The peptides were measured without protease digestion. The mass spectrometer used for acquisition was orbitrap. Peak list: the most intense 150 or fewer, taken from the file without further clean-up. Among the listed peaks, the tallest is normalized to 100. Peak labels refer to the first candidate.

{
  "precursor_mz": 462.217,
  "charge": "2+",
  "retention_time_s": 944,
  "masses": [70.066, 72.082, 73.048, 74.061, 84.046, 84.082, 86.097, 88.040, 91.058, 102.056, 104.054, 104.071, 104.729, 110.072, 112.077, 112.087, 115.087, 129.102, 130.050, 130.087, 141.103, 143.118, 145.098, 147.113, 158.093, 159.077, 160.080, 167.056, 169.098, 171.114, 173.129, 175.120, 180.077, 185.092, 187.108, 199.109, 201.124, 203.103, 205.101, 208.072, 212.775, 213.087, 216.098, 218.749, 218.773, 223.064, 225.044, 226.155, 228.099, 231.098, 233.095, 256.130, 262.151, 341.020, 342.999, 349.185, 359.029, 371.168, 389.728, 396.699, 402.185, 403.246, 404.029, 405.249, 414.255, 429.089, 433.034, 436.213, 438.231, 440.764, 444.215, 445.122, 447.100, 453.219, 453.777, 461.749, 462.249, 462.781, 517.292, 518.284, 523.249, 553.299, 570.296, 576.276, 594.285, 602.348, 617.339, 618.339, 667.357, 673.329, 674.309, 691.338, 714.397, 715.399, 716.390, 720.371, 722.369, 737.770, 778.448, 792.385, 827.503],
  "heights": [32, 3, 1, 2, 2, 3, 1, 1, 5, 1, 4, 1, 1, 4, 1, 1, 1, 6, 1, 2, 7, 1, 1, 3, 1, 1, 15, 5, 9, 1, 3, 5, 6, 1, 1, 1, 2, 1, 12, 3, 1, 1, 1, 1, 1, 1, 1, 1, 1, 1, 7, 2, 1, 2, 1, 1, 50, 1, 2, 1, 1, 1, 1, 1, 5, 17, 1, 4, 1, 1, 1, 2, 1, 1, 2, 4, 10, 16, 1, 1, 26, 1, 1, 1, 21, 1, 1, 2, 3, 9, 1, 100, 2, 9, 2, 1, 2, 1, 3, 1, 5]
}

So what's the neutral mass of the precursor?
It comes to 922.419 Da, via (m/z − 1.00728) × 2.

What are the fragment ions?
P immonium at 70.066; T immonium at 74.061; M immonium at 104.054; R-17 immonium at 112.087; internal PA-28 at 141.103; y1-17 at 158.093; internal AS at 159.077; internal PA at 169.098; internal TP-28 at 171.114; y1 at 175.120; internal TP at 199.109; a2 at 205.101; b2 at 233.095; internal PAS at 256.130; y2 at 262.151; y3 at 349.185; y8^2+ at 396.699; y4 at 436.213; p-18^2+ at 453.219; y5 at 523.249; y6-18 at 576.276; y6 at 594.285; y7-18 at 673.329; y7-17 at 674.309; y7 at 691.338; y8 at 792.385

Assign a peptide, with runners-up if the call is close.
MTPASSSSR, firm

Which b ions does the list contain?
b2.